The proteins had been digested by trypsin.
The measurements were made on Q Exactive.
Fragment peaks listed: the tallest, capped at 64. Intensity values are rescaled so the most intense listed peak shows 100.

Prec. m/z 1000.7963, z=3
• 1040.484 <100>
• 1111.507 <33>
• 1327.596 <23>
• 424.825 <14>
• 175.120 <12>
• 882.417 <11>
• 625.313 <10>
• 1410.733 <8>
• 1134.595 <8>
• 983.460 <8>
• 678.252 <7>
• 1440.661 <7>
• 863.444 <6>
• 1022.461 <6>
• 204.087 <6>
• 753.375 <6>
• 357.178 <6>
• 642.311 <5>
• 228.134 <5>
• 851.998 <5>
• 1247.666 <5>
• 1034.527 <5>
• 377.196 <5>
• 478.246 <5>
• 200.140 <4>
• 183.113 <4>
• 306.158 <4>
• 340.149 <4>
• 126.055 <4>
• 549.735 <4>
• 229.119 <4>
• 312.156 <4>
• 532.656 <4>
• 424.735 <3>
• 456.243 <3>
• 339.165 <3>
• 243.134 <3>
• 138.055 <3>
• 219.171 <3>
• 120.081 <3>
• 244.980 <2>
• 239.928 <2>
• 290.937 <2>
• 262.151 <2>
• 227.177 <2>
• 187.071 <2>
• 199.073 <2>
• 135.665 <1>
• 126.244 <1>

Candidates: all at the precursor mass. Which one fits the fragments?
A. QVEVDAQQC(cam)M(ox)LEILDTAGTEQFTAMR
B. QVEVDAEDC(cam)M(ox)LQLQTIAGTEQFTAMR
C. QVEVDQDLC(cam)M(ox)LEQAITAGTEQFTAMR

A, QVEVDAQQC(cam)M(ox)LEILDTAGTEQFTAMR.

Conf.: high, 99%
Assignments: 1040.484: y9, 1111.507: y10, 1327.596: y12, 175.120: y1, 882.417: y7, 625.313: y5, 983.460: y8, 1440.661: y13, 1022.461: y9-H2O, 753.375: y6, 357.178: b3, 642.311: b6, 228.134: b2, 377.196: y3, 478.246: y4, 200.140: a2, 306.158: y2, 340.149: b3-NH3, 229.119: VE internal, 456.243: b4, 339.165: b3-H2O, 243.134: LE internal, 120.081: immonium F, 227.177: IL internal, 187.071: DA internal